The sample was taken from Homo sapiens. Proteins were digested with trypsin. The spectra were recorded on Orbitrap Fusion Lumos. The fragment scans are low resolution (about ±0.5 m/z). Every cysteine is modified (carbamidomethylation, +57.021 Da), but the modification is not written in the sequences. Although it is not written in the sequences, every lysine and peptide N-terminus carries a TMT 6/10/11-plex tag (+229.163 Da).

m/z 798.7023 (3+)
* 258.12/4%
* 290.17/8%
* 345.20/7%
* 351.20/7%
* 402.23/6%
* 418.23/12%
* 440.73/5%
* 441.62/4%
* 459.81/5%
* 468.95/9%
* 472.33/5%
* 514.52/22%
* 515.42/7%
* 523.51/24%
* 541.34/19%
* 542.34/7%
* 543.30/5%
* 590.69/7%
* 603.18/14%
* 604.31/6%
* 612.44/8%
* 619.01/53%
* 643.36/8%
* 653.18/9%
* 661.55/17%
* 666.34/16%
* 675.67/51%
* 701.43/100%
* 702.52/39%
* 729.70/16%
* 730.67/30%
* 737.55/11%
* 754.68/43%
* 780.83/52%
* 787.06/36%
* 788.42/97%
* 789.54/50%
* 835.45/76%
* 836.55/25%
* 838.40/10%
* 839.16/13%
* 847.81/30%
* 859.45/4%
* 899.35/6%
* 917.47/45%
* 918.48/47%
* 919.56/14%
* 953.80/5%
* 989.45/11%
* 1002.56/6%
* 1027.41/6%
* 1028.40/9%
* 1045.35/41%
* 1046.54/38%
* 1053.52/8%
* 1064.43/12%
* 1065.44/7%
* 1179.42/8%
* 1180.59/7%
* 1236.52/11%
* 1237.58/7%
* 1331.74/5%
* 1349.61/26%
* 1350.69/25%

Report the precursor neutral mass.
The neutral mass is 2393.085 Da, from (m/z − 1.00728) × 3.

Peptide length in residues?
18 amino acid residues.

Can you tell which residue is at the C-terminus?
R (arginine).

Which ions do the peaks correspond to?
y2+ at 290.17; y5++ at 351.20; y3+ at 418.23; b6++ at 468.95; b2+ at 472.33; y8++ at 523.51; b3-H3PO4+ at 541.34; b3-H3PO4+ isotope at 542.34; b9++ at 619.01; b10++ at 675.67; y5+ at 701.43; y5+ isotope at 702.52; y12++ at 729.70; b5-H3PO4+ at 737.55; y13++ at 780.83; y6+ at 788.42; y6+ isotope at 789.54; b5+ at 835.45; b5+ isotope at 836.55; b13-H2O++ or b6-H3PO4+ at 838.40; b13++ at 847.81; y7-H2O+ at 899.35; y7+ at 917.47; b6-H2O+ at 918.48; b6-H2O+ isotope at 919.56; b15++ at 989.45; y8-H2O+ at 1027.41; y8-NH3+ at 1028.40; y8+ at 1045.35; b7+ at 1064.43; b7+ isotope at 1065.44; b9+ at 1236.52; b9+ isotope at 1237.58; b10-H2O+ at 1331.74; b10+ at 1349.61; b10+ isotope at 1350.69

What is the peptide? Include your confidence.
QNS(ph)PVTQDGIQESPWQDR (confidence 0.99)

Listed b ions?
b2, b5, b6, b7, b9, b10, b13 and b15.

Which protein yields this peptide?
Breast cancer anti-estrogen resistance protein 3 (BCAR3, O75815), residues 81 to 98.

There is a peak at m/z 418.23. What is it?
Ion y3+ is the peak at m/z 418.23: the last 3 residues (QDR), charge 1+.

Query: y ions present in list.
y2, y3, y5, y6, y7, y8, y12 and y13.